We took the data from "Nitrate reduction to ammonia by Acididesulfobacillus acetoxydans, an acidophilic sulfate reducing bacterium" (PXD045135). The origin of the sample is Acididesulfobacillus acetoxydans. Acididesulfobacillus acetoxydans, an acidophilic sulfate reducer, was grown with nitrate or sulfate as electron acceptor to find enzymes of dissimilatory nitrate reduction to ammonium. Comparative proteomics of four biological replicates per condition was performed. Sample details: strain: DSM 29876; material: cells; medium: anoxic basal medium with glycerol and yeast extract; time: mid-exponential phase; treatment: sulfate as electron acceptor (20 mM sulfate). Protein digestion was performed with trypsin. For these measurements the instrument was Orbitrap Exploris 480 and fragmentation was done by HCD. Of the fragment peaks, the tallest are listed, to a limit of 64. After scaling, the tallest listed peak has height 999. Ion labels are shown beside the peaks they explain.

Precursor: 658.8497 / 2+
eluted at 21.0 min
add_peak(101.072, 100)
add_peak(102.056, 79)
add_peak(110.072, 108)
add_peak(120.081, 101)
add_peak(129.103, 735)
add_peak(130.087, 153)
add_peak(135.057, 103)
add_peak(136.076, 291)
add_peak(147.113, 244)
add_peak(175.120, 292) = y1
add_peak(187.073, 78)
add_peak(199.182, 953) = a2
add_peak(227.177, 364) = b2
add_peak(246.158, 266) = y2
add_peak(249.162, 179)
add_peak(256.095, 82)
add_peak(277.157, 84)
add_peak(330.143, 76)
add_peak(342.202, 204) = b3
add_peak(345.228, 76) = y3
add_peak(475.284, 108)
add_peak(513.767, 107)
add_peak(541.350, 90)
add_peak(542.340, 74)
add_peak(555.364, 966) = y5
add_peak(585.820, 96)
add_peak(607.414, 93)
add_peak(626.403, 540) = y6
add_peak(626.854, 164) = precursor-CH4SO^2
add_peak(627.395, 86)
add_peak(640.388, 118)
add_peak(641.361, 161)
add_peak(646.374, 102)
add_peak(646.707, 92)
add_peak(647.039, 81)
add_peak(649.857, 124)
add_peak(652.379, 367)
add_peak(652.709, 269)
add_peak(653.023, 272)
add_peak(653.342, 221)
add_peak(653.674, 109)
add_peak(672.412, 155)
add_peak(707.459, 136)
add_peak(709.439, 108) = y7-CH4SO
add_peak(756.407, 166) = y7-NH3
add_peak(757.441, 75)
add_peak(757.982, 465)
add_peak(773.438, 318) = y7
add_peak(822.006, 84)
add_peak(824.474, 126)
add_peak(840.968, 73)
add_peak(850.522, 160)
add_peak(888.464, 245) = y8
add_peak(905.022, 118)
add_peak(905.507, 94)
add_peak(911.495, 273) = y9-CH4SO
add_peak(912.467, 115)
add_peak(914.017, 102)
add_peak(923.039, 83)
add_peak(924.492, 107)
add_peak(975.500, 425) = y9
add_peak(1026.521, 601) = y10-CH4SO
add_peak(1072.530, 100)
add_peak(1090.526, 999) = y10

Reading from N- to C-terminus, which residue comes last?
Arginine [R].

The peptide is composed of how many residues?
12 amino acid residues.

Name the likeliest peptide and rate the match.
LLDSDM(+15.99)APLVAR
Estimated probability: 99%

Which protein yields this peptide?
Coenzyme A disulfide reductase (DEACI_2851, A0A8S0W420), residues 195 to 206.